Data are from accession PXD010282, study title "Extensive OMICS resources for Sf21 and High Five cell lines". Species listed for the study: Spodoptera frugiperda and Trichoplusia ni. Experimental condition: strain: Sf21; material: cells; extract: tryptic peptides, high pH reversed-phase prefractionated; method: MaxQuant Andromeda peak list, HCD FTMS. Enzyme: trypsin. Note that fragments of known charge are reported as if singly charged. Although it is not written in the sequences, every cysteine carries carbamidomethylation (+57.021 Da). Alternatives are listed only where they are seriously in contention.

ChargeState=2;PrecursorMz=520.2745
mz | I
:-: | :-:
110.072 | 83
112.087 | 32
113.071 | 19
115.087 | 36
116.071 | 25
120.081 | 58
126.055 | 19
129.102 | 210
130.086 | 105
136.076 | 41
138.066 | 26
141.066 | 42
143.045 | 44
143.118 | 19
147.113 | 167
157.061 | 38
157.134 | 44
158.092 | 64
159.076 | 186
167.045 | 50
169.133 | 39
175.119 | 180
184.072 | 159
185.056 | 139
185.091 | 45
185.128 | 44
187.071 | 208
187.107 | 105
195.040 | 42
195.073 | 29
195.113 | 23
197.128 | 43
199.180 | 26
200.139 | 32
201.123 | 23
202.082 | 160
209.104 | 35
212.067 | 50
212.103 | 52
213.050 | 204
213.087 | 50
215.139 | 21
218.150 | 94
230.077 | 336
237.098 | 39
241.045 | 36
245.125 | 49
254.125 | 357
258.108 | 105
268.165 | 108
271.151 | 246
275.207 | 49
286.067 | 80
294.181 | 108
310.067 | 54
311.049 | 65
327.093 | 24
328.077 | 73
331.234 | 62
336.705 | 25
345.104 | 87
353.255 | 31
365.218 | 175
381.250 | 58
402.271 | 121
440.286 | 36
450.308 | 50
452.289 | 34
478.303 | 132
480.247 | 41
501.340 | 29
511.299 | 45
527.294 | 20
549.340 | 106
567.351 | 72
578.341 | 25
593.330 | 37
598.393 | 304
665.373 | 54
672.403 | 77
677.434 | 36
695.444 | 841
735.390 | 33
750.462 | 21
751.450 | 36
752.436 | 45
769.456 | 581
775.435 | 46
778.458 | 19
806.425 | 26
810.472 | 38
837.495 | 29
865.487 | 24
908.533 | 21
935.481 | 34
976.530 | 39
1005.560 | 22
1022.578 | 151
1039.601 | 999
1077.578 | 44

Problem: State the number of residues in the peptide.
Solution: Length: 10 residues.

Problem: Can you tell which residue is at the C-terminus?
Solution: Lysine, K.

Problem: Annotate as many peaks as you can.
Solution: y1 at 147.11, y2 at 218.15, y3 at 331.23, y4 at 402.27, y5 at 501.34, y6 at 598.39, y7 at 695.44, y8 at 810.47, b2 at 230.08, b3 at 345.10, y1-18 at 129.10, y1-17 at 130.09, y2-18 at 200.14, y2-17 at 201.12, b2-18 at 212.07, b2-17 at 213.05, b3-18 at 327.09, b3-17 at 328.08, a2 at 202.08, int PVA at 268.17, int PPV at 294.18, int PPVA at 365.22, int PVAL at 381.25, int PVALA at 452.29, int PPVAL at 478.30, int PPVALA at 549.34

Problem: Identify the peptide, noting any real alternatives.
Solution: NDDPPVALAK [99%]

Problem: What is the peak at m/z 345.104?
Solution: The ion at m/z 345.104 is b3, corresponding to the first 3 residues (NDD), charge 1+.

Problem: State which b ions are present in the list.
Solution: b2 and b3.